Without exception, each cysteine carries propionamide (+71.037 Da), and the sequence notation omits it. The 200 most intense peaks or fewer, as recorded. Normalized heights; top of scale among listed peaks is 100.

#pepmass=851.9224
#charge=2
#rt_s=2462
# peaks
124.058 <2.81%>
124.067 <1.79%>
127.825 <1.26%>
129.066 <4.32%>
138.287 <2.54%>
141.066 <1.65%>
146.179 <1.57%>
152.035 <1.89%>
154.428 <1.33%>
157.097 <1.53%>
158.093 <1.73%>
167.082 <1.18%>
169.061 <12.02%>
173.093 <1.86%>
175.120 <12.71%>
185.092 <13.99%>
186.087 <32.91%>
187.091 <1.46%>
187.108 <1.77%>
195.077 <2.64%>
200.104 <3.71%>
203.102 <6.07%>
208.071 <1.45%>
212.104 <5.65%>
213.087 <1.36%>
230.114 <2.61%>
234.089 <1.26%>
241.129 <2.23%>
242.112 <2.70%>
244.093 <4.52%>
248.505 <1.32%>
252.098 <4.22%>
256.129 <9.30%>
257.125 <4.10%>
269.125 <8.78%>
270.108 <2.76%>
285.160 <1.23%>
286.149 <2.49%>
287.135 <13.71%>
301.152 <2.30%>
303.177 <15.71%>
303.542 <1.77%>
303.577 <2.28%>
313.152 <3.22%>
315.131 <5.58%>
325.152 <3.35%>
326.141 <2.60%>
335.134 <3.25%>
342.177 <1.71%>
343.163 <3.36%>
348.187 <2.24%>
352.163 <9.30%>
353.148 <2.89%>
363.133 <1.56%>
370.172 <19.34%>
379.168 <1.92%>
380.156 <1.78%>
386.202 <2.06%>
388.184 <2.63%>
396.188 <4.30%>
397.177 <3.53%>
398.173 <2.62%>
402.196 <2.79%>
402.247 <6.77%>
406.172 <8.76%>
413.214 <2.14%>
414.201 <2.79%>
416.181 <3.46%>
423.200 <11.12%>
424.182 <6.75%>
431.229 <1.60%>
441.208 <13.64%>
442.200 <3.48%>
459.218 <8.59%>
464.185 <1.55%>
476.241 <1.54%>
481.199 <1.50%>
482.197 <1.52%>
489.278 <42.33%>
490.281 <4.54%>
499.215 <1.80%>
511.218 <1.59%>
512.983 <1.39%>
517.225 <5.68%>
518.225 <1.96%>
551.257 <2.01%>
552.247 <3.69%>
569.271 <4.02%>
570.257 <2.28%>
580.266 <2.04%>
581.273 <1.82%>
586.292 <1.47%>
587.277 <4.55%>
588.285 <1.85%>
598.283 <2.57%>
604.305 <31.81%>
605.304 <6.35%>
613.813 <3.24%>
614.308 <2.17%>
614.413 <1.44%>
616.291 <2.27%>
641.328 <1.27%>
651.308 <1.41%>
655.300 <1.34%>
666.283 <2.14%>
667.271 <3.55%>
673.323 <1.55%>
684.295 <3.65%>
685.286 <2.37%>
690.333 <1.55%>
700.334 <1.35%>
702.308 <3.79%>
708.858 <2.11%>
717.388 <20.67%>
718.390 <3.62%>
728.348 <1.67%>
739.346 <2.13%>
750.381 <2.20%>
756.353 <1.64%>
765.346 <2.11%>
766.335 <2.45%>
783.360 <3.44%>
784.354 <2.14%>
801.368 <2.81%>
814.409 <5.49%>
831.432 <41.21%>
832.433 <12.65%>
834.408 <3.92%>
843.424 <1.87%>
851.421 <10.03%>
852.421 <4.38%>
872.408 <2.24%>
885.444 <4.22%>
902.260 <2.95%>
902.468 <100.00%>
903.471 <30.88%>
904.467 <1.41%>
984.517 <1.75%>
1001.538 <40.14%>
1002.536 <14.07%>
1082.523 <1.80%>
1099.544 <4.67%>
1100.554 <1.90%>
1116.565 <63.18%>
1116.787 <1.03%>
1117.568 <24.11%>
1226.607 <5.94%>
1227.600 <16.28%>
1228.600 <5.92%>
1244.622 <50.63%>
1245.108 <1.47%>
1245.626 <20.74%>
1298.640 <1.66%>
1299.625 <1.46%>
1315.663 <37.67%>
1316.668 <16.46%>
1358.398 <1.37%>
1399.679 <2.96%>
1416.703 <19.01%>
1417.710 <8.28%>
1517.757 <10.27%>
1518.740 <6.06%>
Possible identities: {"GQTTAQDVANLDSVQR": "high, 99%"}
Molecular formula: C68H115N23O28
Ions assigned: y1 = 175.120 | y2 = 303.177 | y3 = 402.247 | y4 = 489.278 | y5 = 604.305 | y6 = 717.388 | y7 = 831.432 | y8 = 902.468 | y9 = 1001.538 | y10 = 1116.565 | y11 = 1244.622 | y12 = 1315.663 | y13 = 1416.703 | y13(2+) = 708.858 | y14 = 1517.757 | b2 = 186.087 | b3 = 287.135 | b4 = 388.184 | b5 = 459.218 | b6 = 587.277 | b7 = 702.308 | b8 = 801.368 | b9 = 872.408 | b11 = 1099.544 | y2-NH3 = 286.149 | y5-H2O = 586.292 | y7-NH3 = 814.409 | y8-NH3 = 885.444 | y9-NH3 = 984.517 | y11-H2O = 1226.607 | y11-NH3 = 1227.600 | y11-H2O(2+) = 613.813 | y12-NH3 = 1298.640 | y13-NH3 = 1399.679 | y14-H2O(2+) = 750.381 | b2-NH3 = 169.061 | b3-H2O = 269.125 | b3-NH3 = 270.108 | b4-H2O = 370.172 | b5-H2O = 441.208 | b6-H2O = 569.271 | b6-NH3 = 570.257 | b7-H2O = 684.295 | b7-NH3 = 685.286 | b8-H2O = 783.360 | a2 = 158.093 | int TA = 173.093 | int TT-H2O = 185.092 | int SV = 187.108 | int AQ = 200.104 | int TT = 203.102 | int QT-H2O = 212.104 | int QT = 230.114 | int QD = 244.093 | int TAQ = 301.152 | int AQD = 315.131 | int QDV = 343.163 | int QTTA = 402.196 | int AQDV = 414.201 | int TAQD = 416.181 | b2 iso1 = 187.091 | y4 iso1 = 490.281 | b6 iso1 = 588.285 | y5 iso1 = 605.304 | y6 iso1 = 718.390 | y7 iso1 = 832.433 | y8 iso1 = 903.471 | y8 iso2 = 904.467 | y9 iso1 = 1002.536 | b11 iso1 = 1100.554 | y10 iso1 = 1117.568 | y11-NH3 iso1 = 1228.600 | y11 iso1 = 1245.626 | y12 iso1 = 1316.668 | y13 iso1 = 1417.710

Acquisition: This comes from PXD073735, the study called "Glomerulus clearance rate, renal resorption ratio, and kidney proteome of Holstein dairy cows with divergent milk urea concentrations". Sample from Bos taurus. Sample conditions: strain: German Holstein; material: kidney cortex and medulla; medium: total mixed ration, 15% crude protein. Proteolytic enzyme: trypsin. Mass spectrometer: Q Exactive HF.